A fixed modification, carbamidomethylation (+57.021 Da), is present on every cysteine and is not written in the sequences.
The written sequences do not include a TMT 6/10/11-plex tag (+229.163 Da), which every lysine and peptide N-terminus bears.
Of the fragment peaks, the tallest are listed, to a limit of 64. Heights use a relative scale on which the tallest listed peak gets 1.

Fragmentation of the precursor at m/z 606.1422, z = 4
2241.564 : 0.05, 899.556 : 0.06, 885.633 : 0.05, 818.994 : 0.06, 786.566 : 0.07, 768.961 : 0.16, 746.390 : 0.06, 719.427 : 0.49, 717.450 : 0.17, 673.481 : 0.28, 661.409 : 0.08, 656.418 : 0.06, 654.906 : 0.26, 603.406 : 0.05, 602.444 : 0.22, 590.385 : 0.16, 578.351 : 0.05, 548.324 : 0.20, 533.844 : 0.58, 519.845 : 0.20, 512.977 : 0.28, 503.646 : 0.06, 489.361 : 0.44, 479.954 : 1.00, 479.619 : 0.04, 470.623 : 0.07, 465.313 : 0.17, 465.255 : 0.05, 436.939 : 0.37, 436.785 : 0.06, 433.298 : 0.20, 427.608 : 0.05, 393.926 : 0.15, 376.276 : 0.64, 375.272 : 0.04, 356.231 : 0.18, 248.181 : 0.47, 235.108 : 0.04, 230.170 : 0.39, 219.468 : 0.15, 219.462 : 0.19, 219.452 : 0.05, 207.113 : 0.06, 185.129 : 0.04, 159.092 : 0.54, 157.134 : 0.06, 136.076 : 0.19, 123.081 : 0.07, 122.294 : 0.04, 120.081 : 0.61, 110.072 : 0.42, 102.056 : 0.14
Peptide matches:
1. KALTGHLEEVVLALLK	0.99
PTMs: only the fixed ones; Elemental formula: C104[13C]12H200N23[15N]3O28; Monoisotopic mass: 2420.5339 Da; Mass error: +2.4 ppm; Intensity explained: 62%; Cleavages seen: 11 of 15; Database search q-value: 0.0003; Source protein: Annexin A1 (ANXA1, P04083); Protein positions: 98-113; Order not shown by the fragments: K1-G5
Peak assignments:
2241.564 : 0.05 (unassigned), 899.556 : 0.06 (unassigned), 885.633 : 0.05 (y6), 818.994 : 0.06 (unassigned), 786.566 : 0.07 (y5), 768.961 : 0.16 (b10++), 746.390 : 0.06 (unassigned), 719.427 : 0.49 (b9++), 717.450 : 0.17 (unassigned), 673.481 : 0.28 (y4), 661.409 : 0.08 (unassigned), 656.418 : 0.06 (unassigned), 654.906 : 0.26 (b8++), 603.406 : 0.05 (unassigned), 602.444 : 0.22 (y3), 590.385 : 0.16 (b7++), 578.351 : 0.05 (unassigned), 548.324 : 0.20 (unassigned), 533.844 : 0.58 (b6++), 519.845 : 0.20 (unassigned), 512.977 : 0.28 (b10+++), 503.646 : 0.06 (unassigned), 489.361 : 0.44 (y2), 479.954 : 1.00 (b9+++), 479.619 : 0.04 (unassigned), 470.623 : 0.07 (unassigned), 465.313 : 0.17 (b5++), 465.255 : 0.05 (unassigned), 436.939 : 0.37 (b8+++), 436.785 : 0.06 (unassigned), 433.298 : 0.20 (unassigned), 427.608 : 0.05 (unassigned), 393.926 : 0.15 (b7+++), 376.276 : 0.64 (y1), 375.272 : 0.04 (unassigned), 356.231 : 0.18 (b6+++), 248.181 : 0.47 (unassigned), 235.108 : 0.04 (unassigned), 230.170 : 0.39 (whole tag), 219.468 : 0.15 (unassigned), 219.462 : 0.19 (unassigned), 219.452 : 0.05 (unassigned), 207.113 : 0.06 (unassigned), 185.129 : 0.04 (int(AL)), 159.092 : 0.54 (unassigned), 157.134 : 0.06 (int(AL-CO)), 136.076 : 0.19 (unassigned), 123.081 : 0.07 (unassigned), 122.294 : 0.04 (unassigned), 120.081 : 0.61 (unassigned), 110.072 : 0.42 (H immonium), 102.056 : 0.14 (E immonium)

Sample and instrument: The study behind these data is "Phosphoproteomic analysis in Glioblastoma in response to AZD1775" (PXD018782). The sample originates from Homo sapiens. For digestion, trypsin was used. Fragmentation was done with HCD.